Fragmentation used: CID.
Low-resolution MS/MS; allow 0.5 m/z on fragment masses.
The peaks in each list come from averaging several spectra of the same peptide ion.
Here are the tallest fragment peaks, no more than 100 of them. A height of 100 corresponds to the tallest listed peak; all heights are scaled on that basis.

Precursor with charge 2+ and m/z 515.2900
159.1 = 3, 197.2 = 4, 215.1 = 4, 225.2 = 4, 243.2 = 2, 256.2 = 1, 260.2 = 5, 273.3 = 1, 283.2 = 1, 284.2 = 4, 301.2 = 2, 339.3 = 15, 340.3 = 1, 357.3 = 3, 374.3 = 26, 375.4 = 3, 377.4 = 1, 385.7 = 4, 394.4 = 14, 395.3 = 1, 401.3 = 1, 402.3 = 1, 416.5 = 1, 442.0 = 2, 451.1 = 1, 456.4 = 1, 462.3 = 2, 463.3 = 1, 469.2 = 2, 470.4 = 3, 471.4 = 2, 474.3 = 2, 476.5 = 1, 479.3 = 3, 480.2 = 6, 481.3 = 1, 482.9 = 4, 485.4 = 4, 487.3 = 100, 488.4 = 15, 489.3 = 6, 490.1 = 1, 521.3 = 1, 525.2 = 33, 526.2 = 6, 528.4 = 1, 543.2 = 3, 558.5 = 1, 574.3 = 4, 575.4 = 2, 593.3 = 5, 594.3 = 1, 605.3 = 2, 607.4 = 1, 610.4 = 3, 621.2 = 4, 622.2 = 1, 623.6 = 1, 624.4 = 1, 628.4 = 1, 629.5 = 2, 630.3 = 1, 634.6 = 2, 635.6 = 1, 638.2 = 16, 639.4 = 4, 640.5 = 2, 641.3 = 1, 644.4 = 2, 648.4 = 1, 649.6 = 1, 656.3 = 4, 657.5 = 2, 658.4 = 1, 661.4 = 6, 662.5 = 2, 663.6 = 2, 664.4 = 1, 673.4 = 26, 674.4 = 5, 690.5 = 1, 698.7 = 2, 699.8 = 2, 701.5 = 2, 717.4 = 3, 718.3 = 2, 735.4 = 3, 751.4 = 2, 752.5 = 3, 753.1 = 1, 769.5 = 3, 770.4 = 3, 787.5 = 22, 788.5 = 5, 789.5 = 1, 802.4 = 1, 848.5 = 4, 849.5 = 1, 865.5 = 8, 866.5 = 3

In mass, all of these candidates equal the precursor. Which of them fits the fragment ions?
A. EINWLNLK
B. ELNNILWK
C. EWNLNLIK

A (EINWLNLK). For the b and y ions, the match counts are 12 for A, 7 for B and 8 for C.

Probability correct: 99%
Assignments: y_2 260.2; y_3 374.3; y_4 487.3; y_5 673.4; y_6 787.5; y_6++ 394.4; b_4 543.2; b_5 656.3; b_2-H2O 225.2; b_3-H2O 339.3; b_4-H2O 525.2; b_5-H2O 638.2; b_7-H2O 865.5; a_2 215.1; imm W 159.1; y_3 M+1 375.4; y_4 M+1 488.4; y_5 M+1 674.4; y_6 M+1 788.5